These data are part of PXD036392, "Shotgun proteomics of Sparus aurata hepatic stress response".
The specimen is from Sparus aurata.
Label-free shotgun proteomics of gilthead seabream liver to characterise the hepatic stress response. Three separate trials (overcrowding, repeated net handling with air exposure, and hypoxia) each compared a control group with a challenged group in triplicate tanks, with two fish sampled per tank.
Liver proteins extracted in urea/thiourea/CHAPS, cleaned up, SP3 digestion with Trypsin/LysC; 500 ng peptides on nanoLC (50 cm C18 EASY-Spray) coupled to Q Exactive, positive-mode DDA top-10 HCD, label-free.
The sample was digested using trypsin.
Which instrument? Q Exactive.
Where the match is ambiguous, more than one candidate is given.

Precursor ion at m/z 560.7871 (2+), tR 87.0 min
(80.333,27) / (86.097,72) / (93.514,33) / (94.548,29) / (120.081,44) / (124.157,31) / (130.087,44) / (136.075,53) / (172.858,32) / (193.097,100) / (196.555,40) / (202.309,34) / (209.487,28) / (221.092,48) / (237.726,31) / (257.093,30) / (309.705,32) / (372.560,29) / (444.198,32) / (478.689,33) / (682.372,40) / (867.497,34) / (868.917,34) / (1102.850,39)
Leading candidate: GYAFVTFSTK
Assignment confidence: 0.60
Other possibilities: none
Neutral mass: 1119.560 Da
What each peak is: a2 at 193.097, immonium Y at 136.075, b2 at 221.092, immonium F at 120.081, y1-NH3 at 130.087, y6 at 682.372